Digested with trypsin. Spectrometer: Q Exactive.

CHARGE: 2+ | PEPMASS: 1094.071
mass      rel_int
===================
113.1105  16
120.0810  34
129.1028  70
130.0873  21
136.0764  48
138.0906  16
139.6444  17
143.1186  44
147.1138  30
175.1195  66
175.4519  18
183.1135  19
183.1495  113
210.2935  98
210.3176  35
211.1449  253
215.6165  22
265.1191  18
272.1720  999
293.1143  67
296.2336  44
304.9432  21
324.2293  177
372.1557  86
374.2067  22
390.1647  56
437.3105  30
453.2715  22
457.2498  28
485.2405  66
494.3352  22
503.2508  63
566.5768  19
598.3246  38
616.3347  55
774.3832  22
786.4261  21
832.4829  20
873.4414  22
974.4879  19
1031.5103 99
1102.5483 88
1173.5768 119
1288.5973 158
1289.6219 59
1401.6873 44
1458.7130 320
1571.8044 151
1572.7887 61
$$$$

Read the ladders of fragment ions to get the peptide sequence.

The precursor at m/z 1094.071, charge 2+, has a neutral mass of 2186.127 Da.

We read the y series from the C-terminus, starting from water plus a proton (19.018):
y1 175.1195: +156.1017 = R
y2 272.1720: +97.0525 = P
y ion 774.3832: +502.2112 = an unread stretch
y ion 873.4414: +99.0582 = V
y ion 974.4879: +101.0465 = T
y ion 1031.5103: +57.0224 = G
y ion 1102.5483: +71.0380 = A
y ion 1173.5768: +71.0285 = A
y ion 1288.5973: +115.0205 = D
y ion 1401.6873: +113.0900 = L/I
y ion 1458.7130: +57.0257 = G
y ion 1571.8044: +113.0914 = L/I
Gap from the last y ion to MH+: 615.33 = an unread stretch

Here is the b series, read from the N-terminus and starting from a proton (1.007):
b2 293.1143: +292.1070 = possibly E + Y
b3 390.1647: +97.0504 = P
b4 503.2508: +113.0861 = L/I
b5 616.3347: +113.0839 = L/I
b7 786.4261: +170.0914 = possibly A + V, or G + L/I

From these steps alone: [gap 292.1070]PLLLGLDAAGTV[gap 502.2112]PR. Read L as L or I.

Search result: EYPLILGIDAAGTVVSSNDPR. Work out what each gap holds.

292.1070 = EY (calculated 292.106)
502.2112 = VSSND (calculated 502.202)
Peptide mass: 2186.122 Da (calculated).

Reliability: near certain, 99%
Ion assignments:
136.08 Imm-Y
175.12 y1
183.15 internal PL-CO
211.14 internal PL
265.12 a2
272.17 y2
293.11 b2
324.23 internal PLI
372.16 b3-H2O
374.21 internal YPL
390.16 b3
437.31 internal PLIL
485.24 b4-H2O
494.34 internal PLILG
503.25 b4
598.32 b5-H2O
616.33 b5
774.38 y7
786.43 b7
873.44 y8
974.49 y9
1031.51 y10
1102.55 y11
1173.58 y12
1288.60 y13
1401.69 y14
1458.71 y15
1571.80 y16